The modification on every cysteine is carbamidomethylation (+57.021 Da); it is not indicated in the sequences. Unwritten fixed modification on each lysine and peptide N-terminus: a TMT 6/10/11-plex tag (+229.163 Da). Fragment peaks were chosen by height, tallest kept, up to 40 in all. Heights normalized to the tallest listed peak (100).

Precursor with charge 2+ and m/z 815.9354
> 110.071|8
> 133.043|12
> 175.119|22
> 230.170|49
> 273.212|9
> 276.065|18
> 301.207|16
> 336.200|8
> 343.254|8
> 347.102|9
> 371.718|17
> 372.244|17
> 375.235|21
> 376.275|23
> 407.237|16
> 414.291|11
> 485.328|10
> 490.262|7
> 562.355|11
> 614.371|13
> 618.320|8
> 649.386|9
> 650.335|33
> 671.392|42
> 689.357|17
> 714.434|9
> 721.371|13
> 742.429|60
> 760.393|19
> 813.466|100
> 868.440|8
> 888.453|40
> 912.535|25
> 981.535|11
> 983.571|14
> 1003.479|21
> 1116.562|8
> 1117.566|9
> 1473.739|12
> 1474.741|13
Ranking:
* AAYDAFNSWK, probability 99%
Chemical formula: C71[13C]8H113N15[15N]2O20 | Mass error: +0.3 ppm | Matched intensity: 26% | Protein: Succinate-semialdehyde dehydrogenase, mitochondrial (Aldh5a1, Q8BWF0) | Location: 92-101 | Residues whose order the peaks leave open: Y3-D4
Peak annotations:
> 110.071|8 n/a
> 133.043|12 n/a
> 175.119|22 n/a
> 230.170|49 cleaved tag
> 273.212|9 a1+
> 276.065|18 n/a
> 301.207|16 b1+
> 336.200|8 n/a
> 343.254|8 n/a
> 347.102|9 n/a
> 371.718|17 n/a
> 372.244|17 b2+
> 375.235|21 n/a
> 376.275|23 y1+
> 407.237|16 n/a
> 414.291|11 n/a
> 485.328|10 n/a
> 490.262|7 n/a
> 562.355|11 y2+
> 614.371|13 n/a
> 618.320|8 n/a
> 649.386|9 y3+
> 650.335|33 b4+
> 671.392|42 n/a
> 689.357|17 n/a
> 714.434|9 n/a
> 721.371|13 b5+
> 742.429|60 n/a
> 760.393|19 n/a
> 813.466|100 n/a
> 868.440|8 b6+
> 888.453|40 n/a
> 912.535|25 n/a
> 981.535|11 y6+
> 983.571|14 n/a
> 1003.479|21 n/a
> 1116.562|8 n/a
> 1117.566|9 n/a
> 1473.739|12 n/a
> 1474.741|13 n/a
Looks chimeric with: LAAEGAAVAACDLDGAAAQDTVR, 3+, precursor 815.75. Ions: y1+ = 175.119 | y3+ = 375.235 | b2+ = 414.291 | b3+ = 485.328 | y4+ = 490.262 | b4+ = 614.371 | y5+ = 618.320 | b5+ = 671.392 | y6+ = 689.357 | b6+ = 742.429 | y7+ = 760.393 | b7+ = 813.466 | y9+ = 888.453 | b8+ = 912.535 | b9+ = 983.571 | y10+ = 1003.479 | y11+ = 1116.562

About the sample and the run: The sample under study is from Mus musculus. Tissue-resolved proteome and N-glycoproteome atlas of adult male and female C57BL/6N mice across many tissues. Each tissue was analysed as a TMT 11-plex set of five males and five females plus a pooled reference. Conditions of this sample: strain: C57BL/6N; sex: male and female mixed in TMT set. The protease here was trypsin. Measured on Orbitrap Exploris 240 (HCD).